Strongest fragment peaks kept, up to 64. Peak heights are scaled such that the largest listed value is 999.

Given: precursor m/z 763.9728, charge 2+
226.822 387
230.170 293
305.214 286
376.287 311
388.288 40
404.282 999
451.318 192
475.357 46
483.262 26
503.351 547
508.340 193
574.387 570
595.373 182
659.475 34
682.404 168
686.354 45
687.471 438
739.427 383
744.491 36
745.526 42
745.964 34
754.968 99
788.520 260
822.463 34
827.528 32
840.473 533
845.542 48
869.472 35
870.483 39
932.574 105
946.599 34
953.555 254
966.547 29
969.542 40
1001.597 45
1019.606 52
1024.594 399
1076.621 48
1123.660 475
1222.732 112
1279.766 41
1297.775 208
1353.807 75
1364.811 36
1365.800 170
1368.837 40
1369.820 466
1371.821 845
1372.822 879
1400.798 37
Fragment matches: 451.318 -> y1; 508.340 -> y2; 595.373 -> y3; 682.404 -> y4; 739.427 -> y5; 840.473 -> y6; 953.555 -> y7; 1024.594 -> y8; 1123.660 -> y9; 404.282 -> b1; 503.351 -> b2; 574.387 -> b3; 687.471 -> b4; 788.520 -> b5; 845.542 -> b6; 932.574 -> b7; 1019.606 -> b8; 1076.621 -> b9; 822.463 -> y6-H2O; 827.528 -> b6-H2O; 1001.597 -> b8-H2O; 376.287 -> a1; 475.357 -> a2; 659.475 -> a4; 754.968 -> precursor-H2O^2; 305.214 -> cleaved tag
Possible peptides:
* (+304.21)-VVALTGSSGK(+304.21): confident, 99%
Modified residues: a TMTpro tag on the N-terminus and a TMTpro tag on K10; Chemical formula: C55[13C]14H121N13[15N]4O20; Matched intensity: 63%; Cleavages seen: 9 of 9

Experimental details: Proteolysis was carried out with trypsin. The instrument in this experiment was Orbitrap Fusion Lumos.